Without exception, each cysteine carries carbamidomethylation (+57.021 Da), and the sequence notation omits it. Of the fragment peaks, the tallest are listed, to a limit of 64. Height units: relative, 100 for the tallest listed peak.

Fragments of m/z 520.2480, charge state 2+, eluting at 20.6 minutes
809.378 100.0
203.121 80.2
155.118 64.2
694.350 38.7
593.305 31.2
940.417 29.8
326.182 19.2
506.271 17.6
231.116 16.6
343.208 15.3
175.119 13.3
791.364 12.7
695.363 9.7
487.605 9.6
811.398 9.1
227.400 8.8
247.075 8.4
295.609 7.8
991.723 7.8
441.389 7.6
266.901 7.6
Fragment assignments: 175.119 -> y1, 203.121 -> a2, 231.116 -> b2, 247.075 -> MD internal, 326.182 -> y3-NH3, 343.208 -> y3, 506.271 -> y4, 593.305 -> y5, 694.350 -> y6, 791.364 -> y7-H2O, 809.378 -> y7, 940.417 -> y8
Proposed peptide: VMDTSYPAR [high, 99%]
Molecular formula: C44H70N12O15S
Monoisotopic mass: 1038.4804 Da
Precursor mass error: +1.0 ppm
Explained intensity: 74%
Backbone bonds with an ion: 7 of 8
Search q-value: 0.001
Order not shown by the fragments: P7-A8

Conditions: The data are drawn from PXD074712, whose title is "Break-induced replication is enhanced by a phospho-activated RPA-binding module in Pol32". Species listed for the study: Escherichia coli and Saccharomyces cerevisiae. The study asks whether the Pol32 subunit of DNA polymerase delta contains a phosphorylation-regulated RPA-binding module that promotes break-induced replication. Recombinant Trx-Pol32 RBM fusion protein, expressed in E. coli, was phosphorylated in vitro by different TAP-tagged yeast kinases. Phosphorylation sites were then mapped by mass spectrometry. Sample details: material: recombinant Trx-Pol32 RBM (aa 248-264) fusion protein expressed in E. coli; treatment: in vitro kinase reaction with TAP-tagged Cdc5. The sample was digested using trypsin. The fragmentation method was HCD, and the measurements were made on Orbitrap Exploris 480.